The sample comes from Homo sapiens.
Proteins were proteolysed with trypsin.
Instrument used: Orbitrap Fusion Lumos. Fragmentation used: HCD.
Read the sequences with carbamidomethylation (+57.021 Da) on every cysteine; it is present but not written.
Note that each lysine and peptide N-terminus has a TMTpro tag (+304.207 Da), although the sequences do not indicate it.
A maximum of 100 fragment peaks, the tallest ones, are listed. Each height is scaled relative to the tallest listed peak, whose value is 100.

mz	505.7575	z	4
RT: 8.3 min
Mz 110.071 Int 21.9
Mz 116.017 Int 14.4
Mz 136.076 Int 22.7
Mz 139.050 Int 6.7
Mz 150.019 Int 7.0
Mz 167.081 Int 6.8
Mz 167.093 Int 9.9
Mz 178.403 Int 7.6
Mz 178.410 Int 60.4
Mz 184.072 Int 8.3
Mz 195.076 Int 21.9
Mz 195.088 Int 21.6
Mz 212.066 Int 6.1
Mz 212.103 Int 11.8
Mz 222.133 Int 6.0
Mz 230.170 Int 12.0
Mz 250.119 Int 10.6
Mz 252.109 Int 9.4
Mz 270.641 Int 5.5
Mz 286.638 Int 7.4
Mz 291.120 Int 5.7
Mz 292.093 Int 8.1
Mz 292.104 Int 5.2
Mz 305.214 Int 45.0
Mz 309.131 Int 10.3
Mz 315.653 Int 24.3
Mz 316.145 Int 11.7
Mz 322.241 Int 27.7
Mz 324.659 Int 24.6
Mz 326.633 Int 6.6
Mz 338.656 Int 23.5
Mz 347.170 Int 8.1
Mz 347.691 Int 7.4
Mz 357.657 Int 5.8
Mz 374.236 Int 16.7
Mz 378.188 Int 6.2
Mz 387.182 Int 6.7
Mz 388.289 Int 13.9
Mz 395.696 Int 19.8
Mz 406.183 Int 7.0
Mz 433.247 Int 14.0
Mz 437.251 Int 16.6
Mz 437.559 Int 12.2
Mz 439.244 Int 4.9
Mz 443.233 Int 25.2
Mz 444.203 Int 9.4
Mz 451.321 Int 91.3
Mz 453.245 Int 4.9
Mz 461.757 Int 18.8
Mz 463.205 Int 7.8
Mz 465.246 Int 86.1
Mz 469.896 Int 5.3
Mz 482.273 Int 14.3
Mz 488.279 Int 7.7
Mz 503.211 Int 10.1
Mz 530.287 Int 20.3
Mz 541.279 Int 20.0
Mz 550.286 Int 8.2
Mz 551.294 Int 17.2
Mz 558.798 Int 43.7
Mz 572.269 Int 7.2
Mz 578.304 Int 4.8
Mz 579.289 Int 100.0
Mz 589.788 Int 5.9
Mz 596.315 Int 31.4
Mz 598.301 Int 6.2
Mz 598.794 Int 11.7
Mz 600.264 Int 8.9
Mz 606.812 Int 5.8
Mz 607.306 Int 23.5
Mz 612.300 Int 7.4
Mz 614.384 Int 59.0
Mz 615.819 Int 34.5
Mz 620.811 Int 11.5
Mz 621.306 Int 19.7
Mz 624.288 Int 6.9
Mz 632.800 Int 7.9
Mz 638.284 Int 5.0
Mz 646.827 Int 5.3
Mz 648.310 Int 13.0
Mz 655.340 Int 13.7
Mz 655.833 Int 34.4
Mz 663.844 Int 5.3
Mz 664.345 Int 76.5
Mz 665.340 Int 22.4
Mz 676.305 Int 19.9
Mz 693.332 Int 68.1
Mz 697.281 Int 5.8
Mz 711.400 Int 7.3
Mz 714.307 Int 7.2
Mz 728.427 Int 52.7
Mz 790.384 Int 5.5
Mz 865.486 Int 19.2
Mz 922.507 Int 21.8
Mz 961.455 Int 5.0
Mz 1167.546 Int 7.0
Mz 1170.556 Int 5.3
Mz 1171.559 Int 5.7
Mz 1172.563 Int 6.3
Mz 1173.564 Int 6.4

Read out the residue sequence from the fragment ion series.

The precursor sits at m/z 505.7575 with charge 4+, so the neutral mass is 2019.001 Da.

From the C-terminus, the y series, with water plus one proton (19.018) as its origin:
y1 451.321: +432.303 = K(+304.21)
y2 614.384: +163.063 = Y
y3 728.427: +114.043 = N
y4 865.486: +137.059 = H
y5 922.507: +57.021 = G
From the last y ion up to MH+: 1097.50 = a gap, not read here

From a start of one proton (1.007), the b ions read from the N-terminal end:
b1 465.246: +464.239 = C(+57.02) with the terminal +304.21
b2 579.289: +114.043 = N
b3 693.332: +114.043 = N
b4 790.384: +97.052 = P
b6 961.455: +171.071 = a gap that fits G + N (order open)

Between the cleavages of b 961.455 and y 922.507, by the precursor mass: 137.05 = H

So far the sequence reads CNNP[gap 171.071]HGHNYK, with masses in place of the unread parts.

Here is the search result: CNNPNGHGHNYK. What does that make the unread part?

171.071 = NG (calculated 171.064)
The whole peptide comes to 2018.999 Da, against 2019.001 measured.

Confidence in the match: confident
Labelled peaks:
451.32,y1
614.38,y2
728.43,y3
865.49,y4
433.25,y4 2+
922.51,y5
461.76,y5 2+
530.29,y6 2+
558.80,y7 2+
615.82,y8 2+
664.35,y9 2+
443.23,y9 3+
465.25,b1
579.29,b2
693.33,b3
790.38,b4
961.46,b6
711.40,y3-NH3
453.25,y5-NH3 2+
550.29,y7-NH3 2+
607.31,y8-NH3 2+
655.83,y9-NH3 2+
676.31,b3-NH3
638.28,b9-NH3 2+
437.25,a1
551.29,a2
665.34,a3
167.09,GH-CO internal
195.09,GH internal
212.10,NP internal
252.11,HN internal
309.13,NGH internal
406.18,PNGH internal
463.21,PNGHG internal
600.26,PNGHGH internal
110.07,imm. H
136.08,imm. Y
305.21,tag ion